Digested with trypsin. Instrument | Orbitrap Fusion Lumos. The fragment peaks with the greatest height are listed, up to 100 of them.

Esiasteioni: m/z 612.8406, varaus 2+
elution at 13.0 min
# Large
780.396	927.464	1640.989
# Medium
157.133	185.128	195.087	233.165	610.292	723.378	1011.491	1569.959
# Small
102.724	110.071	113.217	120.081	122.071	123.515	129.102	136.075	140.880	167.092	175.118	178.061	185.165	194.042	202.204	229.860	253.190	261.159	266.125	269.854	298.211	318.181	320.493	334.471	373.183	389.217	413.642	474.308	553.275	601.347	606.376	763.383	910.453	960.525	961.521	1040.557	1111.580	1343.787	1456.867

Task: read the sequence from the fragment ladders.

The precursor is at m/z 612.8406, its charge is 2+, and its neutral mass is 1223.667 Da.

Start at 19.018 (water plus a proton) and follow the y series from the C-terminus:
y1 175.118: +156.100 = R
y 553.275: +378.157 = unidentified residues
y 610.292: +57.017 = G
y 723.378: +113.086 = L/I
y 780.396: +57.018 = G
y 927.464: +147.068 = F
y 1040.557: +113.093 = L/I
y 1111.580: +71.023 = A
The gap from the last y ion to the whole peptide (MH+) is 113.09, which corresponds to L/I

b fragments, read from the N-terminus, starting with one proton (1.007):
b2 185.128: +184.121 = tentatively A + L/I, order unknown
b3 298.211: +113.083 = L/I

That gives LALFGLG[gap 378.157]R; these steps do not settle the rest. Each L may be isoleucine.

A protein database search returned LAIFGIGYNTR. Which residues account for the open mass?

378.157 Da is YNT, whose residues add up to 378.154.
The whole peptide comes to 1223.666 Da, against 1223.667 measured.

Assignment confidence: 99%
Assigned peaks: immonium F (120.081), immonium Y (136.075), a(2) (157.133), y(1) (175.118), b(2) (185.128), int. IF-CO (233.165), int. IF (261.159), b(3) (298.211), int. IFG (318.181), y(3)-NH3 (373.183), int. AIFG (389.217), y(4) (553.275), y(5) (610.292), y(6) (723.378), y(7) (780.396), y(8) (927.464), y(9) (1040.557), y(10) (1111.580)